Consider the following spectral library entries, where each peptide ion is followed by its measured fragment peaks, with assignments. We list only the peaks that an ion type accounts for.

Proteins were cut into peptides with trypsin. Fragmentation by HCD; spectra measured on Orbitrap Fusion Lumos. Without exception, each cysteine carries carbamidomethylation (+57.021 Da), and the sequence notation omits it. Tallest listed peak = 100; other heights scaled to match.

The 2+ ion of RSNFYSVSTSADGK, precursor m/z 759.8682
[129.1025, 50.8] = y1-H2O|[130.0866, 19.7] = y1-NH3|[147.1132, 29.2] = y1|[186.1240, 19.3] = y2-H2O|[204.1346, 100.0] = y2|[319.1619, 44.4] = y3|[390.1988, 20.4] = y4|[477.2277, 20.0] = y5|[665.3102, 25.6] = y7|[668.3163, 18.9] = b5
[755.3480, 23.9] = b6|[826.4226, 30.5] = a7|[854.4193, 30.5] = b7|[941.4527, 21.1] = b8|[1315.5929, 84.2] = b12
ID confidence: 99%

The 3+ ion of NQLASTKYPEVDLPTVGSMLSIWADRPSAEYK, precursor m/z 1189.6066
[129.1026, 22.7] = y1-H2O|[136.0760, 20.8] = immonium Y|[181.0975, 19.9] = int. PT-H2O|[199.1078, 16.6] = int. PT|[226.0822, 21.1] = b2-NH3|[227.1024, 14.0] = int. PE|[243.1092, 100.0] = b2|[310.1764, 17.3] = y2|[356.1938, 57.2] = b3|[427.2310, 31.7] = b4
[441.1994, 33.5] = int. PEVD|[554.2854, 16.3] = int. PEVDL|[694.3422, 13.5] = y6|[850.4432, 41.7] = y7|[888.4658, 16.7] = b8-H2O|[906.4673, 60.6] = b8|[1036.5043, 30.7] = y9|[1054.5325, 22.0] = y19++|[1222.5875, 65.9] = y10|[1335.6742, 17.8] = y11
[1346.6582, 29.3] = b12|[1422.7015, 55.7] = y12|[1459.7419, 43.6] = b13|[1535.7837, 34.0] = y13|[1666.8336, 15.3] = y14|[1753.8457, 15.8] = y15|[1810.8837, 56.6] = y16|[2108.0488, 29.5] = y19
ID confidence: 99%

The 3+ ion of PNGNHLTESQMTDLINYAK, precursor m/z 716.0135
[129.1027, 16.8] = y1-H2O|[136.0762, 22.1] = immonium Y|[147.1133, 24.5] = y1|[212.1036, 26.3] = b2|[216.0986, 26.2] = int. SQ|[218.1507, 37.7] = y2|[260.6176, 16.4] = b5++|[278.1145, 18.1] = int. NY|[330.1672, 21.7] = int. TDL|[358.6784, 18.8] = b7-H2O++
[367.6839, 18.9] = b7++|[381.2145, 45.6] = y3|[432.2055, 30.4] = b8++|[466.7166, 24.7] = b9-H2O++|[475.7244, 30.2] = b9++|[478.2313, 19.5] = y4-NH3|[492.2334, 16.9] = a5|[495.2579, 97.2] = y4|[503.2008, 16.7] = b5-NH3|[520.2281, 64.7] = b5
[530.7460, 26.7] = b10-H2O++|[539.7513, 32.2] = b10++|[605.3183, 18.5] = a6|[608.3424, 62.9] = y5|[633.3130, 55.5] = b6|[704.8006, 15.8] = b13-NH3++|[713.3098, 20.9] = b13++|[721.4270, 53.3] = y6|[734.3613, 23.1] = b7|[836.4553, 71.0] = y7
[863.4045, 33.3] = b8|[932.4263, 30.8] = b9-H2O|[937.5029, 100.0] = y8|[950.4379, 30.4] = b9|[1060.4856, 16.4] = b10-H2O|[1068.5443, 47.8] = y9|[1078.4962, 36.3] = b10
ID confidence: 99%